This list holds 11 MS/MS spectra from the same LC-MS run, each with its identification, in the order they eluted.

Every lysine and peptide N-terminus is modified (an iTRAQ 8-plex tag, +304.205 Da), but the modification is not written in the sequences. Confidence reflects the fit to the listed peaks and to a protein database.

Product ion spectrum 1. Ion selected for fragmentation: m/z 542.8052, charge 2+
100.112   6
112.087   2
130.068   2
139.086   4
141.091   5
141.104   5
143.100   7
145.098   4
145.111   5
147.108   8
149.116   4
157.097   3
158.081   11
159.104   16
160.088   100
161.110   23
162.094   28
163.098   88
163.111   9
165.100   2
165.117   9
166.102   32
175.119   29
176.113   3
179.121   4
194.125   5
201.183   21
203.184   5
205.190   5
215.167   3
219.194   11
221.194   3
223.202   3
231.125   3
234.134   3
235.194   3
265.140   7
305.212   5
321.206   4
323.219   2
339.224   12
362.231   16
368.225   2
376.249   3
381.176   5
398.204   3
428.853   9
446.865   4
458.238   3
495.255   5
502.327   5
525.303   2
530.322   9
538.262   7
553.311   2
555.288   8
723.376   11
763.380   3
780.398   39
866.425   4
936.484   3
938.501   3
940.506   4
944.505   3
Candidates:
#1 GPAPPADR (confidence 0.90)
Calculated mass: 1083.5980 Da | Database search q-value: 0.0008 | Protein: RNA binding motif protein X-linked (A0A3Q1ELW0)
Annotated peaks: Imm-R-NH3 112.087; y1 175.119; tag ion 305.212; b1 362.231; y4 458.238; a3 502.327; b3 530.322; y5-NH3 538.262; y5 555.288; y7 723.376

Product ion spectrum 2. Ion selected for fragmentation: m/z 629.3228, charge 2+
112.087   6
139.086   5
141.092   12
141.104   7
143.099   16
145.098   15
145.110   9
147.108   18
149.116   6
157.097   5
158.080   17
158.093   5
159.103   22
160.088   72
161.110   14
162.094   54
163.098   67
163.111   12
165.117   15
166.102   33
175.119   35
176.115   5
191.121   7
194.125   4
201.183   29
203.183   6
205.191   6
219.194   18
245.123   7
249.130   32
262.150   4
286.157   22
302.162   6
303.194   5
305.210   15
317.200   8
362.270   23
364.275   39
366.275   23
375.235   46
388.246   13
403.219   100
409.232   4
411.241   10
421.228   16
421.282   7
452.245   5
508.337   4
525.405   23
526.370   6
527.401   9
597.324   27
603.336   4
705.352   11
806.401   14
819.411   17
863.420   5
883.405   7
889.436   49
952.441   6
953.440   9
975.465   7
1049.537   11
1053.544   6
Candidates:
#1 M[Oxidation]TNTDLSR (confidence 0.90)
Calculated mass: 1256.6338 Da | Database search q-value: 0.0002 | Protein: Ribosomal protein L4 (A0A3Q1FI72)
Annotated peaks: Imm-R-NH3 112.087; y1-NH3 158.093; y1 175.119; y2-NH3 245.123; y2 262.150; tag ion 305.210; y3 375.235; b1 452.245; parent-CH4SO++ 597.324; b3-CH4SO 603.336; y6 705.352; y7 806.401; b5-CH4SO 819.411; b5 883.405

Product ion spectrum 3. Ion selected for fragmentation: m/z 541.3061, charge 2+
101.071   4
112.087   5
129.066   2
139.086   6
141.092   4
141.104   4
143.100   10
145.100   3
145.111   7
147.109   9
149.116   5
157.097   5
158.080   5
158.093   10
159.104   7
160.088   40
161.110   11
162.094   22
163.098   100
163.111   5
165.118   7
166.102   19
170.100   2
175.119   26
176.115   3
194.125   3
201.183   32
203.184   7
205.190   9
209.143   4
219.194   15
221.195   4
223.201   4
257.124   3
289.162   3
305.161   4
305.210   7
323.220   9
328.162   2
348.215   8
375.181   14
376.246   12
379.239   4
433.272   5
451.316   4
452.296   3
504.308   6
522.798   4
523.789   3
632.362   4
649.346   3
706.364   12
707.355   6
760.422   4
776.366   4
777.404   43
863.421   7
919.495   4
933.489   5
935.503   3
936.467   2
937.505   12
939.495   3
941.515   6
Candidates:
#1 AGAQQFR (confidence 0.90)
Calculated mass: 1080.5983 Da | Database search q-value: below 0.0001
Annotated peaks: Imm-Q 101.071; Imm-R-NH3 112.087; y1-NH3 158.093; y1 175.119; y2-NH3 305.161; tag ion 305.210; b1 376.246; b2 433.272; b3 504.308; b4 632.362; y5 649.346; y6 706.364; b5 760.422

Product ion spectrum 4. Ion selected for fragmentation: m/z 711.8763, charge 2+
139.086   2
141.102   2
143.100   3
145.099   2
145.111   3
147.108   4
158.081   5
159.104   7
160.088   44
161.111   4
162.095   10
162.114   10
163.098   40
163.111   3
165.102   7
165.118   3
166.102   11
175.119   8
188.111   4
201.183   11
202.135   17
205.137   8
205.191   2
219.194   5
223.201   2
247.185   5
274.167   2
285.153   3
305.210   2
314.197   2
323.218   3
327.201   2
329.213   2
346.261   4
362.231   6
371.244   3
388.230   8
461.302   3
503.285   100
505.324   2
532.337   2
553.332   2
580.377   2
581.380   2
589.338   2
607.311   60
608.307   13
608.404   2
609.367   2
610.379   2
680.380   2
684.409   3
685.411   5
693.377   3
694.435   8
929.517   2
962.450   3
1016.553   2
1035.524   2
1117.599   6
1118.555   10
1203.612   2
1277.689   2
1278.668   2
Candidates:
#1 GVAATTDDAAAR (confidence 0.90)
Calculated mass: 1421.7417 Da | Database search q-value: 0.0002
Annotated peaks: y1 175.119; tag ion 305.210; b1 362.231; y4 388.230; b2 461.302; b3 532.337; y10 962.450; b8 1035.524

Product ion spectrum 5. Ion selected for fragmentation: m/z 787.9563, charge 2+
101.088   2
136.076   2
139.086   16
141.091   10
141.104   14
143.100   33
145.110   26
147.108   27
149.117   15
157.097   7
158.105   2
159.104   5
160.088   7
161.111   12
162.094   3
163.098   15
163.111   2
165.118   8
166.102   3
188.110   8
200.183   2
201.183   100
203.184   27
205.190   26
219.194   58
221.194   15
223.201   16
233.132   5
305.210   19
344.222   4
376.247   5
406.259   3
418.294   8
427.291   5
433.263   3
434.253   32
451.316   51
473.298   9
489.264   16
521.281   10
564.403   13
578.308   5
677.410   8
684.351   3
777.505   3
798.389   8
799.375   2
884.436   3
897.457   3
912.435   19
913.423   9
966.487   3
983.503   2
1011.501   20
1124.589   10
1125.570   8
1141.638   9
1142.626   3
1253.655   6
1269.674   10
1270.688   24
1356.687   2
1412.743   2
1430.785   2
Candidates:
#1 ESYNNVIK (confidence 0.99)
Calculated mass: 1573.8925 Da | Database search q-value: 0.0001
Annotated peaks: Imm-Y 136.076; tag ion 305.210; a1 406.259; b1 434.253; y1 451.316; b2 521.281; y2 564.403; b3 684.351; y4 777.505; b4 798.389; a5 884.436; b5 912.435; a6 983.503; b6 1011.501; b7 1124.589; y7 1141.638

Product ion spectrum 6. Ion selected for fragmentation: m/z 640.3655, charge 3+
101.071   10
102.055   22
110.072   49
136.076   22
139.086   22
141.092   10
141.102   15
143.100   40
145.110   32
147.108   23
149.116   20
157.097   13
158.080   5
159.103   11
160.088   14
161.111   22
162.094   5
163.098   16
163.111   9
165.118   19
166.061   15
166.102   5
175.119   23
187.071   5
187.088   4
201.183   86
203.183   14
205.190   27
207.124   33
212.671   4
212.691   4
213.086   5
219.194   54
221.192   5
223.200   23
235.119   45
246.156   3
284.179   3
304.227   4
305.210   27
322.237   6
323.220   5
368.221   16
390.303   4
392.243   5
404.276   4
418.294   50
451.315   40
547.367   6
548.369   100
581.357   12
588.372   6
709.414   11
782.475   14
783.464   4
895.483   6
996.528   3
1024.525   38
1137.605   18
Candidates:
#1 IYQGEELPHPK (confidence 0.99)
Calculated mass: 1918.0774 Da | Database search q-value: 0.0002
Annotated peaks: Imm-Q 101.071; Imm-E 102.055; Imm-H 110.072; Imm-Y 136.076; tag ion 305.210; a1 390.303; b1 418.294; y1 451.315; y2 548.369; b2 581.357; b3 709.414; y4 782.475; b5 895.483; a6 996.528; b6 1024.525; b7 1137.605

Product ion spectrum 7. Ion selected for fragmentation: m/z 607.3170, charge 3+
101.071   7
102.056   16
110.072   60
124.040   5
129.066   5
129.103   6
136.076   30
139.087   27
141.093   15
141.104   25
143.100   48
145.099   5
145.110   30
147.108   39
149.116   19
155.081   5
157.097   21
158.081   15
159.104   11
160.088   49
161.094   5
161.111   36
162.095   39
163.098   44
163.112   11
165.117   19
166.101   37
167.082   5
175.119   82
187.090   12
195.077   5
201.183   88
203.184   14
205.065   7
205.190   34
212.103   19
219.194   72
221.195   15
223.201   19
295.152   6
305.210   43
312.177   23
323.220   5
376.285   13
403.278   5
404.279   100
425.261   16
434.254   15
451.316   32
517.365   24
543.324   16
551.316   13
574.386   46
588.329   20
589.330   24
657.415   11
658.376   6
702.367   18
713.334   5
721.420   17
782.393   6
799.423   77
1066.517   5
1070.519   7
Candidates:
#1 VLGM[Oxidation]ANDPNYLHR (confidence 0.99)
Calculated mass: 1818.9354 Da | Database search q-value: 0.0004
Annotated peaks: Imm-H 110.072; Imm-Y 136.076; y1 175.119; y2-NH3 295.152; tag ion 305.210; y2 312.177; a1 376.285; b1 404.279; y3 425.261; b2 517.365; b3 574.386; y4 588.329; y5 702.367; b4 721.420; y6-NH3 782.393; y6 799.423

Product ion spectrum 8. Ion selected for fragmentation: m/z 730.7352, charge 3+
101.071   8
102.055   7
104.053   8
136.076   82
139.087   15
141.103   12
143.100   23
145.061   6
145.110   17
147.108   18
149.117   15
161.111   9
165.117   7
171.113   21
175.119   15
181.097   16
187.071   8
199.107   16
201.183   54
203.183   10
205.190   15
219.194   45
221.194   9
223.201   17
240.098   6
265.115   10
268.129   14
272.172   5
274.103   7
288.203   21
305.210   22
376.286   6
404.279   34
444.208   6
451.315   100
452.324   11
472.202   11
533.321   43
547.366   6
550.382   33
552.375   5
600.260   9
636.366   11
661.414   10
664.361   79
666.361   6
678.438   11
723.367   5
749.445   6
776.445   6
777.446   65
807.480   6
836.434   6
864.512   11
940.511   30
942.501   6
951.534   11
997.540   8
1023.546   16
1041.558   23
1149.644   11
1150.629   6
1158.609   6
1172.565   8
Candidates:
#1 VEMIYTPTSGEQVK (confidence 0.99)
Calculated mass: 2189.1863 Da | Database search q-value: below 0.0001 | Protein: Isocitrate dehydrogenase [NADP] (A0A3Q1FSA6)
Annotated peaks: Imm-Q 101.071; Imm-E 102.055; Imm-M 104.053; Imm-Y 136.076; internal SG 145.061; internal TP-CO 171.113; internal TP-H2O 181.097; internal GE 187.071; internal TP 199.107; internal YT 265.115; internal SGE 274.103; tag ion 305.210; a1 376.286; b1 404.279; y1 451.315; internal PTSGE 472.202; b2 533.321; y2 550.382; internal PTSGEQ 600.260; a3 636.366; y3-NH3 661.414; b3 664.361; y3 678.438; a4 749.445; b4 777.446; y4 807.480; y5 864.512; b5 940.511; y6 951.534; b6-H2O 1023.546; b6 1041.558; y8 1149.644

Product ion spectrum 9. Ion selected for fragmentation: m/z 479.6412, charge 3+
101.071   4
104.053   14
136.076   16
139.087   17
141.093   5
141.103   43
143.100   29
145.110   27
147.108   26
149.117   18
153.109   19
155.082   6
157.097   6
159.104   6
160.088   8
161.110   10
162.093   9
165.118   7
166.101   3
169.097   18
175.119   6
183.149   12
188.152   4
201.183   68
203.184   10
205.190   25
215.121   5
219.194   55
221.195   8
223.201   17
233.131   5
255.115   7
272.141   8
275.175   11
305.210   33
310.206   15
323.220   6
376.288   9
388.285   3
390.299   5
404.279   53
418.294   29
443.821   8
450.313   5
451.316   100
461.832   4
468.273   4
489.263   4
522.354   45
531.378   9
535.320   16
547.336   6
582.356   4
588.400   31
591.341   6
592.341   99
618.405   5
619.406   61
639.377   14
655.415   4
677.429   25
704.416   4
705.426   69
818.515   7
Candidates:
#1 VMGLLPAK (confidence 0.99)
Calculated mass: 1435.9046 Da | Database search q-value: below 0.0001 | Protein: Fatty acid synthase (A0A3Q1FJW2)
Annotated peaks: Imm-M 104.053; internal PA-CO 141.103; internal PA 169.097; tag ion 305.210; y3++ 310.206; a1 376.288; b1 404.279; y1 451.316; y2 522.354; b2 535.320; b3 592.341; y3 619.406; a4 677.429; b4 705.426; b5 818.515

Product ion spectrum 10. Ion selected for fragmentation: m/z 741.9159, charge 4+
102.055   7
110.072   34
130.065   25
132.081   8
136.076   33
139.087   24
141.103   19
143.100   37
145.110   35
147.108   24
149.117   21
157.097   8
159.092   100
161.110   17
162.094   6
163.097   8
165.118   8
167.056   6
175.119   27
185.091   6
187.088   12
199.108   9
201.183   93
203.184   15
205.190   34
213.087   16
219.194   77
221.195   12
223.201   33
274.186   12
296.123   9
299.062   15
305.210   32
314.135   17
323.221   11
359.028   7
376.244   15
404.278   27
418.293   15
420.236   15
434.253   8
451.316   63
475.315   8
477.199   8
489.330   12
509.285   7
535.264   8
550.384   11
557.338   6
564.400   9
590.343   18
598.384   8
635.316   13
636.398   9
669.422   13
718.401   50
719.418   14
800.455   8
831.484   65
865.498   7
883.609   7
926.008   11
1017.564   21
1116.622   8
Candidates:
#1 VADQLWVPDTYFLNDKK (confidence 0.99)
Calculated mass: 2963.6525 Da | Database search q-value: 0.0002
Annotated peaks: Imm-Y 136.076; Imm-W 159.092; internal PDT-H2O 296.123; tag ion 305.210; internal PDT 314.135; b1 404.278; y1 451.316; b2 475.315; b3 590.343; b4 718.401; b5 831.484; y2 883.609; b6 1017.564; b7 1116.622

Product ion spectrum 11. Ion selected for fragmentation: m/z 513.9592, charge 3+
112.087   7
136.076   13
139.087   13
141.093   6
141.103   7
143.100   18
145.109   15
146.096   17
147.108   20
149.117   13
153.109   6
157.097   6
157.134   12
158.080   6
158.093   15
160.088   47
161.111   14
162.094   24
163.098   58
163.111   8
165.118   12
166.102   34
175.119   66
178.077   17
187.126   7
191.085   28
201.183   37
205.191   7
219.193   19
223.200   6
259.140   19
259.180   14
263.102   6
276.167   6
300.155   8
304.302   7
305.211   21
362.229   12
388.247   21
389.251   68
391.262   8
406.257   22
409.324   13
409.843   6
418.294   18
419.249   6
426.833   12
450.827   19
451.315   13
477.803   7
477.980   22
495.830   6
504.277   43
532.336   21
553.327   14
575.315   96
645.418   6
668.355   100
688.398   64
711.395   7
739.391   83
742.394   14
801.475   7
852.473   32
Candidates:
#1 TFDALLADLTR (confidence 0.99)
Calculated mass: 1538.8611 Da | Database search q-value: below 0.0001
Annotated peaks: Imm-R-NH3 112.087; y1-NH3 158.093; y1 175.119; y2-NH3 259.140; internal FD 263.102; y2 276.167; internal DAL 300.155; tag ion 305.211; y3 389.251; b1 406.257; y4 504.277; b2 553.327; y5 575.315; b3 668.355; y6 688.398; a4 711.395; b4 739.391; y7 801.475; b5 852.473

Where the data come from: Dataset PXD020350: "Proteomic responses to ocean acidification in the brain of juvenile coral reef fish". Sample species: Acanthochromis polyacanthus. Recorded for this sample: material: whole brain; time: juvenile, 5 weeks old; extract: protein, tryptic peptides, SCX fractionated; mixed channels: control and elevated CO2 (short-term, long-term, inter-generational) for sensitive and tolerant parental phenotypes. The peptides result from digestion with trypsin. Data were collected on Q Exactive HF.